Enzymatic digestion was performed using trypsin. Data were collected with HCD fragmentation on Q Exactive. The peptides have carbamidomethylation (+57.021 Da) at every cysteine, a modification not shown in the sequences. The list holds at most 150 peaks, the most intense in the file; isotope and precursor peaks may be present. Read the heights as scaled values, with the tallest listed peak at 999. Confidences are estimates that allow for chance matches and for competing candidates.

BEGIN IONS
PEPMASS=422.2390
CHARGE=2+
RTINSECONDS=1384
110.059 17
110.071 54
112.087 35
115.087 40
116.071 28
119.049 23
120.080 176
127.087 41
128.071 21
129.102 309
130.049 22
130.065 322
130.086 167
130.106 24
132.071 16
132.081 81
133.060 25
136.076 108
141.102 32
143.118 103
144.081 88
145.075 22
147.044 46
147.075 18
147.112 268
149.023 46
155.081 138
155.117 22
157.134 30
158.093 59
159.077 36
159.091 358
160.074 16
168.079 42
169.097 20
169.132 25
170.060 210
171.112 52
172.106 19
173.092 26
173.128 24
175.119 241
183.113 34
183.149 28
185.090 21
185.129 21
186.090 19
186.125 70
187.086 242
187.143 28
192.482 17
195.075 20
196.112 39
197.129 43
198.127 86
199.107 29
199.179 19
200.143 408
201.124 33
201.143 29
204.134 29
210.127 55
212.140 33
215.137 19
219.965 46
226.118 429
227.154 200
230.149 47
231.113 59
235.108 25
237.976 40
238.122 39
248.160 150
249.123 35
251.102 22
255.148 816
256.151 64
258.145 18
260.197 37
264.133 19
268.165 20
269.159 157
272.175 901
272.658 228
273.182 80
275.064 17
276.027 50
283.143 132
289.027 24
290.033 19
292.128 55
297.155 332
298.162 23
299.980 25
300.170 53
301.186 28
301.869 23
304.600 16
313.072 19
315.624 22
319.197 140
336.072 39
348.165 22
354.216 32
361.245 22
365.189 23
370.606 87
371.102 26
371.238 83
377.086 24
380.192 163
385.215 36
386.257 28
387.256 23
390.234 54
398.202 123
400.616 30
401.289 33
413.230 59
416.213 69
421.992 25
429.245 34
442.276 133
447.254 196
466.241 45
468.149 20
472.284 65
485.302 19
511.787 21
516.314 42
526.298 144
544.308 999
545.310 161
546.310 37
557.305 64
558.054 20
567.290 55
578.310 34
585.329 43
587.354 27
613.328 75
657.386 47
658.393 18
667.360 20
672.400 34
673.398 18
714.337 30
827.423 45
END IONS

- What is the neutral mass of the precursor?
  M = (m/z − 1.00728) × 2 = 842.463 Da.

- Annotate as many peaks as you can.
    147.112 y1 +K
  248.160 y2 +T
  319.197 y3 +A
  390.234 y4 +A
  447.254 y5 +G
  544.308 y6 +P
  272.658 y6++
  657.386 y7 +L
  300.170 b2 +WL
  129.102 y1-H2O
  130.086 y1-NH3
  230.149 y2-H2O
  301.186 y3-H2O
  429.245 y5-H2O
  526.298 y6-H2O
  578.310 b6-H2O
  272.175 a2
  413.230 parent-H2O++
  226.118 int PGA
  268.165 int LPG
  297.155 int PGAA
  398.202 int PGAAT
  159.091 Imm-W
  545.310 y6 isotope
  546.310 y6 2nd isotope
  658.393 y7 isotope

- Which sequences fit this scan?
  1. WLPGAATK (prob. 0.99)

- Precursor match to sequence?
  -1.9 ppm, based on a calculated m/z of 422.2398.

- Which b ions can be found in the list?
  b2.

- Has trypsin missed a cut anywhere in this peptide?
  Missed sites: 0.